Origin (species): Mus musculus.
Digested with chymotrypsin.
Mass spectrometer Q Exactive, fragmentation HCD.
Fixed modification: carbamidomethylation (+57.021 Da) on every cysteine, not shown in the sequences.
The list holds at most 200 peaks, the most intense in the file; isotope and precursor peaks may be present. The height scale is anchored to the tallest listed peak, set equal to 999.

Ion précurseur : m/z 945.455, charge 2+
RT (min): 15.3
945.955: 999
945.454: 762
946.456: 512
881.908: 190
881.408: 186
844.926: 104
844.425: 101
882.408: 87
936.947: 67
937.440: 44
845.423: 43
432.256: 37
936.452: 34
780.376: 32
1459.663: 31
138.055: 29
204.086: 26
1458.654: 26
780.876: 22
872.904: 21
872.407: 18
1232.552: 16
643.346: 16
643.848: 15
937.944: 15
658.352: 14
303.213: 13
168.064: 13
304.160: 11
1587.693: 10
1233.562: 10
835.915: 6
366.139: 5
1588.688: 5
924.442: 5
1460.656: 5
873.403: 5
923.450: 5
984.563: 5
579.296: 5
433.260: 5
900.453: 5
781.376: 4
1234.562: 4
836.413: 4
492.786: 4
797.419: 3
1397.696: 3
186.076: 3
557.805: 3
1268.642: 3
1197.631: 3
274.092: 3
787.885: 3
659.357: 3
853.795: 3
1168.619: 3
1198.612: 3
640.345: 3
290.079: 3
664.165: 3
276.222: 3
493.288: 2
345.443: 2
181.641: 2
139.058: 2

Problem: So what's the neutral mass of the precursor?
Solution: 1888.895 Da [(m/z − 1.00728) × 2].

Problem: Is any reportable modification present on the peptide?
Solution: No, none.

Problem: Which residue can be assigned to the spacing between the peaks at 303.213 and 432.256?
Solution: Peak-to-peak difference 129.043; matches glutamate (E), residue mass 129.043.

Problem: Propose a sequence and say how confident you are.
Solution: SDLCEATEAVRPEERK
Match confidence: 99%

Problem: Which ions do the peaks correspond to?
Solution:
| m/z | ion |
|---|---|
| 303.213 | y2 |
| 432.256 | y3 |
| 658.352 | y5 |
| 984.563 | y8 |
| 492.786 | y8++ |
| 643.346 | y11++ |
| 787.885 | y13++ |
| 844.425 | y14++ |
| 1232.552 | b11 |
| 1458.654 | b13 |
| 1587.693 | b14 |
| 872.407 | b15++ |
| 640.345 | y5-H2O |
| 797.419 | y6-NH3 |
| 1197.631 | y10-NH3 |
| 1397.696 | y12-NH3 |
| 835.915 | y14-NH3++ |
| 936.452 | parent-H2O++ |
| 936.947 | parent-NH3++ |
| 945.454 | parent++ |
| 290.079 | CE internal |
| 433.260 | y3 M+1 |
| 493.288 | y8++ M+1 |
| 643.848 | y11++ M+1 |
| 659.357 | y5 M+1 |
| 836.413 | y14-NH3++ M+1 |
| 844.926 | y14++ M+1 |
| 845.423 | y14++ M+2 |
| 872.904 | b15++ M+1 |
| 873.403 | b15++ M+2 |
| 945.955 | parent++ M+1 |
| 946.456 | parent++ M+2 |
| 1233.562 | b11 M+1 |
| 1234.562 | b11 M+2 |
| 1459.663 | b13 M+1 |
| 1460.656 | b13 M+2 |
| 1588.688 | b14 M+1 |

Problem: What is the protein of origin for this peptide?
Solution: ADAMTS-like protein 2 (Adamtsl2, Q7TSK7), residues 669 to 684.

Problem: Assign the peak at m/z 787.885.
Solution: The peak at m/z 787.885 is the ion y13++, which here means the last 13 residues (CEATEAVRPEERK), charge 2+.

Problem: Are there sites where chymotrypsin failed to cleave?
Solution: missed=1; after L3.

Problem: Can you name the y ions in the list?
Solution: y2, y3, y5, y8, y11, y13 and y14.